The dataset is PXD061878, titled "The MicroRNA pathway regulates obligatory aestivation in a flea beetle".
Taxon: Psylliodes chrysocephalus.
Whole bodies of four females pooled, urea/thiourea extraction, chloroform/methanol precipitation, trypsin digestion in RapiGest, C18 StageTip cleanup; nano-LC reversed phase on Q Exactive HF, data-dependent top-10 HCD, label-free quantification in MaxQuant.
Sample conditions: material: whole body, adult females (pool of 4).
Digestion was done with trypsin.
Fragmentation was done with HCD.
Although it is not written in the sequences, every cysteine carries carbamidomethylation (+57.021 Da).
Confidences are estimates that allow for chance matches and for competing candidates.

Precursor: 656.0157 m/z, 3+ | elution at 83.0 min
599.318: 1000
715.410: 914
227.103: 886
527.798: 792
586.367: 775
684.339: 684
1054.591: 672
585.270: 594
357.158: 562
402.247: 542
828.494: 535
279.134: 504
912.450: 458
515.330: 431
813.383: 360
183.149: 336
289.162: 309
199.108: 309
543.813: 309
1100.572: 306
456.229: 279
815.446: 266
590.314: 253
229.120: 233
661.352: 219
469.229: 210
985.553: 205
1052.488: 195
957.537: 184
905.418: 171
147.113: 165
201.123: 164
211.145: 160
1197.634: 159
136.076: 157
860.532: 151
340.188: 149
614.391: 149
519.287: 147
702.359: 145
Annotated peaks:
289.162: y2
402.247: y3
515.330: y4
586.367: y5
715.410: y6
828.494: y7
957.537: y8
1054.591: y9
527.798: y9^2
229.120: b2
585.270: b5
684.339: b6
813.383: b7
912.450: b8
519.287: y9-17^2
201.123: a2
199.108: internal PE-28
227.103: internal PE
340.188: internal PEI
357.158: internal PMQ
456.229: internal PMQV
469.229: internal PEIE
Likeliest peptide: LDPMQVEVPEIEALLNR, probability 0.99
Monoisotopic mass: 1965.0241 Da; Mass error: +0.6 ppm; Bonds covered: 12 of 16; Species: Psylliodes chrysocephalus; Neutral mass: 1965.025 Da
Further peaks fit a co-eluting peptide: FSNLLMPIFDEAADAVSK, charge 3, m/z 656.67; its peaks: y1 147.113, y6 590.314, y7 661.352, y9 905.418, y10 1052.488